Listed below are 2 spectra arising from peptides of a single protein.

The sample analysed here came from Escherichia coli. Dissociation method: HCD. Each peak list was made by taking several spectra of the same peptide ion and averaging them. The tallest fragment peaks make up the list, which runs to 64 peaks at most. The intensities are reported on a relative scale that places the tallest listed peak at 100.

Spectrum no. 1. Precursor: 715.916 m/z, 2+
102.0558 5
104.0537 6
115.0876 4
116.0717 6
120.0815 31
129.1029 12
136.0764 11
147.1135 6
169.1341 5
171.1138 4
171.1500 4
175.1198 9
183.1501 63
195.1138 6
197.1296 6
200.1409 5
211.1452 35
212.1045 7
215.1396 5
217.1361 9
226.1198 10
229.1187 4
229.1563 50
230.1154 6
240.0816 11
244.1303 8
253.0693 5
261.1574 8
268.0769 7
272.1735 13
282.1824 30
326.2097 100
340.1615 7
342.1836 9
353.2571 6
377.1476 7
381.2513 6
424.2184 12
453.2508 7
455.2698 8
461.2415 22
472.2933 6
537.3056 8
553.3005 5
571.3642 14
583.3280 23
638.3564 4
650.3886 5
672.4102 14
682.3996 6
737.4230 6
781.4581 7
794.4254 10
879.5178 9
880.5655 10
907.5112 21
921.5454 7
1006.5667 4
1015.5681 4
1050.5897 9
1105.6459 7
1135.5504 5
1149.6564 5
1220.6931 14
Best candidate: PIAVEALSLIYNK (confidence 99%)
Fragment ions: immonium E at 102.0558, y1-H2O at 129.1029, immonium Y at 136.0764, y1 at 147.1135, a2 at 183.1501, b2 at 211.1452, y2-NH3 at 244.1303, y2 at 261.1574, b3 at 282.1824, a4 at 353.2571, b4 at 381.2513, y3 at 424.2184, y4 at 537.3056, y5 at 650.3886, y6 at 737.4230, y8 at 921.5454, y9 at 1050.5897, y10 at 1149.6564, y11 at 1220.6931

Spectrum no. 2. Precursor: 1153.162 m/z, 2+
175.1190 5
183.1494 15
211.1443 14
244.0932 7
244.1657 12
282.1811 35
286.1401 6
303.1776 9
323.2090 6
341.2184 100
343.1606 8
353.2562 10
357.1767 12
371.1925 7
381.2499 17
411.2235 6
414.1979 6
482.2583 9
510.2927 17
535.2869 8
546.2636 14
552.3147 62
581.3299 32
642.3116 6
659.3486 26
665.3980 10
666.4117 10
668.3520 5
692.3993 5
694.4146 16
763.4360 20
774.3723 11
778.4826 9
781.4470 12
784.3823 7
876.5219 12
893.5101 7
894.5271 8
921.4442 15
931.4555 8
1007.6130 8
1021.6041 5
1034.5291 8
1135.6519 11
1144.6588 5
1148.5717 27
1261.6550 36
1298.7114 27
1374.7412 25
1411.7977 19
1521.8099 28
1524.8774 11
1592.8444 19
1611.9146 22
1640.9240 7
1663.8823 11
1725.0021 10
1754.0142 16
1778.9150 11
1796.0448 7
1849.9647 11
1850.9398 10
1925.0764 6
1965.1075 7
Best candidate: PIAVEALSLIYNKDLLPNPPK (confidence 99%)
Fragment ions: a2 at 183.1494, b2 at 211.1443, y2 at 244.1657, b3 at 282.1811, y3-H2O at 323.2090, y3 at 341.2184, a4 at 353.2562, int(AVEA) at 371.1925, b4 at 381.2499, b5 at 510.2927, y5-NH3 at 535.2869, y5 at 552.3147, b6 at 581.3299, y6 at 665.3980, a7 at 666.4117, b7 at 694.4146, b8-H2O at 763.4360, y7 at 778.4826, b8 at 781.4470, b9-H2O at 876.5219, y8 at 893.5101, b9 at 894.5271, b10 at 1007.6130, y9 at 1021.6041, y10 at 1135.6519, precursor-NH3++ at 1144.6588, y11 at 1298.7114, y12 at 1411.7977, y13 at 1524.8774, y14 at 1611.9146, b15 at 1640.9240, y15 at 1725.0021, b16 at 1754.0142, y16 at 1796.0448, y17 at 1925.0764, b18 at 1965.1075

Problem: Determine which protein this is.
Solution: Maltose/maltodextrin-binding periplasmic protein (malE, P0AEX9).

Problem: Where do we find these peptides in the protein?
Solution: PIAVEALSLIYNK (133-145), PIAVEALSLIYNKDLLPNPPK (133-153).

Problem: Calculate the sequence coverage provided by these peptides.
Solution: Out of 396 residues, 21; that is 5%.